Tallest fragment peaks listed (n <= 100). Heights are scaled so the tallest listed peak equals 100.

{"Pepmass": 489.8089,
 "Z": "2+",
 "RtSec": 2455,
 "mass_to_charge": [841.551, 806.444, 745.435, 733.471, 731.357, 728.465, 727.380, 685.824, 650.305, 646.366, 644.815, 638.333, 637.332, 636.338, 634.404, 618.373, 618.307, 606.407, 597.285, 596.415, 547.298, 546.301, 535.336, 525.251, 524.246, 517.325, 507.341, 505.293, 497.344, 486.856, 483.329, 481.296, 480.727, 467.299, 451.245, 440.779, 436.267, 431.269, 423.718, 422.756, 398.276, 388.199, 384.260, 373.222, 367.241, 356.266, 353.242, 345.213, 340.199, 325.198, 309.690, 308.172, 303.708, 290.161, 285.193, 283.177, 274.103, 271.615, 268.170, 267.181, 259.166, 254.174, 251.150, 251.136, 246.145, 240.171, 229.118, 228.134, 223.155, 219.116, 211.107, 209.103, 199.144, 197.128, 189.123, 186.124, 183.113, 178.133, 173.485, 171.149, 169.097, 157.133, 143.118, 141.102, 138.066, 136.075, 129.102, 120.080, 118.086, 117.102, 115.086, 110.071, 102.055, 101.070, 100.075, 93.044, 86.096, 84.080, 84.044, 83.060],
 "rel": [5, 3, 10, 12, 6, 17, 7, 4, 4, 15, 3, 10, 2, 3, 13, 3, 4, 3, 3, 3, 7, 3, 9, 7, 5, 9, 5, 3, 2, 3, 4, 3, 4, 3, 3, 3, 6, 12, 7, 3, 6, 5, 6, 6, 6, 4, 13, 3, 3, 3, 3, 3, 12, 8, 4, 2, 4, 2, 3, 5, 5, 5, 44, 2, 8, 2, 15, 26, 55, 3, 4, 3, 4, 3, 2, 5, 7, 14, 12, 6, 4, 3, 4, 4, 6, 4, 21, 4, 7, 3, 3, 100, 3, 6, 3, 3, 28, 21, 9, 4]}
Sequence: HIGKVVVQV
ID confidence: 0.99
Elemental formula: C45H79N13O11; Error: +1.1 ppm; Share of listed intensity explained: 60%; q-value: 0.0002; From protein: Fatty acid synthase (FASN, P49327); Position in protein: 1848-1856; Taxon: Homo sapiens
Ion assignments:
118.086: y1
246.145: y2
345.213: y3
728.465: y7
841.551: y8
251.150: b2
308.172: b3
436.267: b4
535.336: b5
268.170: b5²⁺
634.404: b6
733.471: b7
367.241: b7²⁺
431.269: b8²⁺
100.075: y1-H2O
228.134: y2-H2O
229.118: y2-NH3
290.161: b3-H2O
517.325: b5-H2O
259.166: b5-H2O²⁺
422.756: b8-NH3²⁺
223.155: a2
507.341: a5
606.407: a6
481.296: p-NH3²⁺
171.149: VV-CO internal
186.124: GK internal
199.144: VV internal
285.193: GKV internal
384.260: GKVV internal
398.276: IGKV internal
84.044: immonium Q-NH3
84.080: immonium K-NH3
86.096: immonium L/I
101.070: immonium Q
110.071: immonium H

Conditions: Origin (species): Homo sapiens. Undigested sample; no protease applied. Setup: Orbitrap Fusion, HCD.